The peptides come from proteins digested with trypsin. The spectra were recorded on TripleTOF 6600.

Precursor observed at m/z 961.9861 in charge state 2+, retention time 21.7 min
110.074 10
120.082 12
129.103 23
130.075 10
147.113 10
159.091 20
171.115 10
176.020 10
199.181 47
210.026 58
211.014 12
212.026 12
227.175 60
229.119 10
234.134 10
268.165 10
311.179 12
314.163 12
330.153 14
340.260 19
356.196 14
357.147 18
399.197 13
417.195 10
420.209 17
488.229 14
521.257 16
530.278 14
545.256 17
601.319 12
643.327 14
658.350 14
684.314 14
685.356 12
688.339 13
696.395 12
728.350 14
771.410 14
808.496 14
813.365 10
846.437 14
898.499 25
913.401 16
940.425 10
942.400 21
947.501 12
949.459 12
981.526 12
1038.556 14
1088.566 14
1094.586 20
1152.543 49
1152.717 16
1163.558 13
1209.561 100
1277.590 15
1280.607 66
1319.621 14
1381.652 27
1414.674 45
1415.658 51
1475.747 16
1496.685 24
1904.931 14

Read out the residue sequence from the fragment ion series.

Precursor neutral mass is 1921.958 Da (m/z 961.9861, charge state 2+).

Beginning at water plus a proton (19.018), read the y ions from the C-terminus:
y1 147.113: +128.095 = K
y? 420.209: +273.096 = tentatively C(+57.02) + L/I, or S + W, order unknown
y? 521.257: +101.048 = T
y? 684.314: +163.057 = Y
y? 813.365: +129.051 = E
y? 942.400: +129.035 = E
y? 1152.543: +210.143 = tentatively L/I + P, order unknown
y? 1209.561: +57.018 = G
y? 1280.607: +71.046 = A
y? 1381.652: +101.045 = T
y? 1496.685: +115.033 = D
Last y -> MH+ (whole peptide): 426.28 = an unassigned stretch

With a proton (1.007) as the starting point, the b ladder from the N-terminus reads:
b2 227.175: +226.168 = possibly L/I + L/I
b3 340.260: +113.085 = L/I

The complement of y 1496.685 lies 87.03 from b 340.260: S

What the steps support is [gap 226.168]LSDTAG[gap 210.143]EEYT[gap 273.096]K; they leave the rest open. Each L may be isoleucine.

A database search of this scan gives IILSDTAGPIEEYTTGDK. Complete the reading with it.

The gap of 226.168 is II, calculated 226.168.
The gap of 210.143 is PI, calculated 210.137.
The gap of 273.096 is TGD, calculated 273.096.
The whole peptide comes to 1921.952 Da, against 1921.958 measured.

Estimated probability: 99%
Assignments: y1-H2O 129.103, y1 147.113, a2 199.181, b2 227.175, int. GPI 268.165, b3 340.260, int. LSDT 417.195, y4 420.209, y5 521.257, y6 684.314, b7-H2O 696.395, y7 813.365, y8 942.400, y10 1152.543, y11 1209.561, y12 1280.607, y13 1381.652, y14 1496.685